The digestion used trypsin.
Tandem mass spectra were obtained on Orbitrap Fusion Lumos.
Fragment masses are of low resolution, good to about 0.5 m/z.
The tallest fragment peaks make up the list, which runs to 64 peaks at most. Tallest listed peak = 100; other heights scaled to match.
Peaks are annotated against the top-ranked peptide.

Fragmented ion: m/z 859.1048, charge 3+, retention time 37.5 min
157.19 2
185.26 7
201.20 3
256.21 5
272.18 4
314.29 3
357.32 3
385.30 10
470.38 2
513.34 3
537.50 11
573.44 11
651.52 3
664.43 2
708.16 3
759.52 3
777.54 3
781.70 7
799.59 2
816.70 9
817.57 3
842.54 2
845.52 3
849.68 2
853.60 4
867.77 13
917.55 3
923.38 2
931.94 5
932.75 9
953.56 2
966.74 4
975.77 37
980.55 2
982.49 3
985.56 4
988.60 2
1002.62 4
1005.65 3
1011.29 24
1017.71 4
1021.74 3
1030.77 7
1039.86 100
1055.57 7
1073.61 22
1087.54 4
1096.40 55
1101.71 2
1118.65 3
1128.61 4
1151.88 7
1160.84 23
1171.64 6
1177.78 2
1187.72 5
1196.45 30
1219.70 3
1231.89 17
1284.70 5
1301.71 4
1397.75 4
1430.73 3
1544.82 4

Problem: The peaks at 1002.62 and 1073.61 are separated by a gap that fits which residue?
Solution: The separation is 70.99, consistent with alanine (A) at residue mass 71.04.

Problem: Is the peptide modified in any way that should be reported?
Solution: No, nothing to report.

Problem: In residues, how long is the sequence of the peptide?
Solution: 25 residues long.

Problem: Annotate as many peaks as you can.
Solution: y4 (573.44); y6 (759.52); y9 (1002.62); y10 (1073.61); y10²⁺ (537.50); y12 (1301.71); y12²⁺ (651.52); y13²⁺ (708.16); y14²⁺ (781.70); y16²⁺ (867.77); y18²⁺ (975.77); y19²⁺ (1011.29); y20²⁺ (1039.86); y21²⁺ (1096.40); y22²⁺ (1160.84); y23²⁺ (1196.45); y24²⁺ (1231.89); b2 (185.26); b3 (256.21); b4 (385.30); b9 (842.54); y9-NH3 (985.56); y10-H2O (1055.57); y11-NH3 (1171.64); y12-NH3 (1284.70); y13-NH3 (1397.75); y14-NH3 (1544.82); a5 (470.38)

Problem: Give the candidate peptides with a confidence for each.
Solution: IAAELGASETAFLLDAGEGADERLR (confident)

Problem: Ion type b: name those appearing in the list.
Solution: b2, b3, b4 and b9.

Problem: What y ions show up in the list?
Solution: y4, y6, y9, y10, y12, y13, y14, y16, y18, y19, y20, y21, y22, y23 and y24.